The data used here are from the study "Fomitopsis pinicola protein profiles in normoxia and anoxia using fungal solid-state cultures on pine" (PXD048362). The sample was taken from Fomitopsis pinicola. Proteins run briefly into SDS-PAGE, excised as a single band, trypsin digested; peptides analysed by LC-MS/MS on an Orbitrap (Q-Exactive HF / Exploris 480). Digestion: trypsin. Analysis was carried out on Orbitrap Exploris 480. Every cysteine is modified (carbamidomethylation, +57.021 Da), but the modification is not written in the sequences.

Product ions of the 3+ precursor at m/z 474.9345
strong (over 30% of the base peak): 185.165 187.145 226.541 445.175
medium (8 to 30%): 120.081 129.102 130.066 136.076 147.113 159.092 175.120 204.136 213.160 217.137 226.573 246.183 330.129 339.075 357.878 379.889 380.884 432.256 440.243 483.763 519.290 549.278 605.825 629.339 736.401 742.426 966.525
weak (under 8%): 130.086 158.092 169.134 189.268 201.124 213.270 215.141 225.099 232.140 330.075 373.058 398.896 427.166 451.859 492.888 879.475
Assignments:
- y1 +K, 147.113
- y2 +G, 204.136
- y6, 629.339
- y7 +L, 742.426
- y8 +H, 879.475
- y8++, 440.243
- y9 +S, 966.525
- y9++, 483.763
- y10++ +M, 549.278
- y11++ +L, 605.825
- b2 +VI, 213.160
- y1-H2O, 129.102
- y1-NH3, 130.086
- a2, 185.165
ID: VILMSHLGRPDGK, probability 0.99
PTMs: none | Monoisotopic mass: 1421.7813 Da | Precursor error: +0.3 ppm | Bond coverage: 8 of 12 | Protein match: Phosphoglycerate kinase (FOMPIDRAFT_1029596, S8EB38) | Measured neutral mass: 1421.782 Da | Stretches of unproven order: V1-I2, G8-D11